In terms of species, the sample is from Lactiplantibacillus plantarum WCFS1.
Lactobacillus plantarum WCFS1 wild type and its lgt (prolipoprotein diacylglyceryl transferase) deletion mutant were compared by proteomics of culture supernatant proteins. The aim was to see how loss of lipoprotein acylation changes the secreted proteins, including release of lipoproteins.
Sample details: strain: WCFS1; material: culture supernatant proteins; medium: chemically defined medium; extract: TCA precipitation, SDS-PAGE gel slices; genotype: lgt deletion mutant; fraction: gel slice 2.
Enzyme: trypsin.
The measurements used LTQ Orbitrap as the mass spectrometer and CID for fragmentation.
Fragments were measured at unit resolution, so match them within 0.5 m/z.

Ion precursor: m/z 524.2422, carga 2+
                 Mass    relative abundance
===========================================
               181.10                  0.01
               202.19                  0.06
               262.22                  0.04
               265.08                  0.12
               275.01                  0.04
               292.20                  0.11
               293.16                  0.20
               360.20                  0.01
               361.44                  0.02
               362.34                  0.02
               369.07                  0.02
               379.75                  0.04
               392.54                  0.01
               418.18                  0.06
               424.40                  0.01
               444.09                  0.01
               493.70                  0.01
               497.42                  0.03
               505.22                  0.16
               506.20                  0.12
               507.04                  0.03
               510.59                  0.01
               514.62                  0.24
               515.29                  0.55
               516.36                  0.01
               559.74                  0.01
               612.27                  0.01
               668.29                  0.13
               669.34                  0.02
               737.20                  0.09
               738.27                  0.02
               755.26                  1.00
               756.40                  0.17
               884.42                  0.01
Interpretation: YQ(deam)SYSGVSR [firm]
Chemical formula: C45H66N12O17 | Precursor mass error: +2.8 ppm | Matched intensity: 75% | Bonds covered: 5 of 8 | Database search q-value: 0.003 | Residues the ladder does not order: Y1-Q2, G6-V7, S8-R9
Explained peaks: 262.22: y2; 265.08: a2; 275.01: b2-H2O; 293.16: b2; 418.18: y4; 505.22: y5; 515.29: precursor-H2O++; 668.29: y6; 737.20: y7-H2O; 755.26: y7; 756.40: y7 M+1